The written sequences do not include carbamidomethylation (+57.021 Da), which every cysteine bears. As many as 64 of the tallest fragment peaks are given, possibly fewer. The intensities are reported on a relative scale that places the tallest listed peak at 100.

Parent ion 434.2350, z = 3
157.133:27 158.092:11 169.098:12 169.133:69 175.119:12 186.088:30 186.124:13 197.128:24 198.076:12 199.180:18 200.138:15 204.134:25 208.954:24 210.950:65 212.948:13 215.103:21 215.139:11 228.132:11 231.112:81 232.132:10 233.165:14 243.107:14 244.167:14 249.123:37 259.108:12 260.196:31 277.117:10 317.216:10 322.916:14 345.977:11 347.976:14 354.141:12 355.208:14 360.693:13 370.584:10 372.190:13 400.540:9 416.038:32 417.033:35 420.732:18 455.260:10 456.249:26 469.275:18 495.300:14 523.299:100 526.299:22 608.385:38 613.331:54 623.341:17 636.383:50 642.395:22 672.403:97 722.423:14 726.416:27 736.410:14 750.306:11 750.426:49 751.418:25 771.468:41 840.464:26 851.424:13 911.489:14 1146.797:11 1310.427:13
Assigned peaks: y2 +LK (260.20), y4 +HE (526.30), y5 +S (613.33), y6 +L (726.42), y7 +N (840.46), y7^2+ (420.73), y8 +A (911.49), y8^2+ (456.25), b2 +EF (277.12), b2-18 (259.11), b3-18 (372.19), a2 (249.12)
Candidate: EFLANLSHELK (0.99)
Mods: none; Elemental formula: C59H93N15O18; Theoretical neutral mass: 1299.6823 Da; Share of listed intensity explained: 19%; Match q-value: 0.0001; Protein's organism: Aquifex aeolicus

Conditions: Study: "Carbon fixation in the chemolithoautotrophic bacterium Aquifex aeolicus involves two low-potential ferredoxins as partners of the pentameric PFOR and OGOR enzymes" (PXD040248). The sample was obtained from Aquifex aeolicus. Sample details: strain: VF5; material: cells; medium: SME mineral medium with thiosulfate under H2/CO2; time: late exponential phase; extract: total protein extract (5% SDS), S-Trap digestion. Cleavage enzyme: trypsin. How were the spectra acquired? On Q Exactive, using HCD.